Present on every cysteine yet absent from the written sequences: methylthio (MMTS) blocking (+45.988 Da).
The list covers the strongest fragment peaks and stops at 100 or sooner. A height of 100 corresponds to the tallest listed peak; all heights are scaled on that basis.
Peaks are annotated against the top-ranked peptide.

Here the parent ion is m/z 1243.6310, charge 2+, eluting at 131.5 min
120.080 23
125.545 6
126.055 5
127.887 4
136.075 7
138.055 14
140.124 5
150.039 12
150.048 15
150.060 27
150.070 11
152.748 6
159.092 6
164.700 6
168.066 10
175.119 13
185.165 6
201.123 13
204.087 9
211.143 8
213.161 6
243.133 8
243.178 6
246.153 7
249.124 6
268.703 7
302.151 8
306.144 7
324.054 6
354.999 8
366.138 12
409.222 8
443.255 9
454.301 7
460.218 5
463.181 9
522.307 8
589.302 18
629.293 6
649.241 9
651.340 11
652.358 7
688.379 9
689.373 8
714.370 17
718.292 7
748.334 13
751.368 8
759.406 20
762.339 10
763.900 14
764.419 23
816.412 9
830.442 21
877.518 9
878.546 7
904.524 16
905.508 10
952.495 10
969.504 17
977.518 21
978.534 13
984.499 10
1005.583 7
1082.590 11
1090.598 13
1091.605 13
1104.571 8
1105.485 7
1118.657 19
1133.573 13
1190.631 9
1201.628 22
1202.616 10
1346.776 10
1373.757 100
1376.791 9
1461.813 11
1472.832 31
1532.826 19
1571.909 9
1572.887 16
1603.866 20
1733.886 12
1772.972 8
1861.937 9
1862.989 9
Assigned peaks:
764.419,y6+
120.080,immonium F
1603.866,y14+
1118.657,y9+
1532.826,y13+
175.119,y1+
651.340,y5+
1461.813,y12+
1346.776,y11+
877.518,y7+
1861.937,y16+
522.307,y4+
409.222,y3+
1005.583,y8+
306.144,b3+
136.075,immonium Y
454.301,int VLQI
246.153,y2+
460.218,b5-H2O+
Best hit: SAFATFEEAADEVLQILELYAR 0.99
Modified residues: none
Elemental formula: C113H172N26O37
Monoisotopic mass: 2485.2377 Da
Mass error: +3.9 ppm
Bonds covered: 15 of 21
Protein match: Bifunctional glutamate/proline--tRNA ligase (Eprs1, Q8CGC7)
Neutral mass: 2485.247 Da

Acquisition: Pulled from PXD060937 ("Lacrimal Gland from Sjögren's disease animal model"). The biological material was derived from Mus musculus. Recorded for this sample: material: lacrimal gland; strain: NOR/LtJ (NOD-derived); health: Sjögren's disease model (dry eye); time: 38 weeks of age; extract: urea lysate, S-Trap tryptic digest. The enzyme used for digestion was trypsin. Measured on Orbitrap Fusion ETD (HCD).